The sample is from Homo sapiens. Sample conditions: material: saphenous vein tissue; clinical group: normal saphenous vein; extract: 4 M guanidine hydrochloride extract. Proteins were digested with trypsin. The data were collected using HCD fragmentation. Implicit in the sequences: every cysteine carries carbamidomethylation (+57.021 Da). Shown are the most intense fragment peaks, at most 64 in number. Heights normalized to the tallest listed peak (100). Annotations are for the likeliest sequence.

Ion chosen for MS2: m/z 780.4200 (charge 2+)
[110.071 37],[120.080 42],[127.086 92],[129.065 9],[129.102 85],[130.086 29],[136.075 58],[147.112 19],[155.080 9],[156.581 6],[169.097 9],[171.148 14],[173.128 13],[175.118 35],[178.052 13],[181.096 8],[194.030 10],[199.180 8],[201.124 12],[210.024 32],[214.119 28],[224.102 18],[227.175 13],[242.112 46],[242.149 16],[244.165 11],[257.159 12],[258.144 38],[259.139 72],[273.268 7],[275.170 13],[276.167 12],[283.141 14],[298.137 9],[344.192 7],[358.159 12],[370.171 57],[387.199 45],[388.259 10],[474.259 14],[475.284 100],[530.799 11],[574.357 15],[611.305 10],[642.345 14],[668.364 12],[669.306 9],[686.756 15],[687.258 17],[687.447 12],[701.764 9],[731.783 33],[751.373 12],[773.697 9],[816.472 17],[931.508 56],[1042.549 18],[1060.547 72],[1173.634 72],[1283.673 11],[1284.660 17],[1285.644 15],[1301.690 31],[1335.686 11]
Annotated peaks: 147.112 [y1] | 275.170 [y2] | 388.259 [y3] | 475.284 [y4] | 574.357 [y5] | 687.447 [y6] | 816.472 [y7] | 931.508 [y8] | 1060.547 [y9] | 1173.634 [y10] | 1301.690 [y11] | 259.139 [b2] | 387.199 [b3] | 1285.644 [b11] | 129.102 [y1-H2O] | 130.086 [y1-NH3] | 257.159 [y2-H2O] | 258.144 [y2-NH3] | 1042.549 [y9-H2O] | 1283.673 [y11-H2O] | 1284.660 [y11-NH3] | 642.345 [y11-H2O++] | 242.112 [b2-NH3] | 370.171 [b3-NH3] | 611.305 [b5-H2O] | 173.128 [int(SL-CO)] | 201.124 [int(SL)] | 242.149 [int(QL)] | 358.159 [int(LED)]
Possible identities: {"(carb)-SKQLEDELVSLQK": "very high"}
Chemical formula: C66H114N18O25; Share of listed intensity explained: 59%; Bonds covered: 11 of 12; Measured neutral mass: 1558.825 Da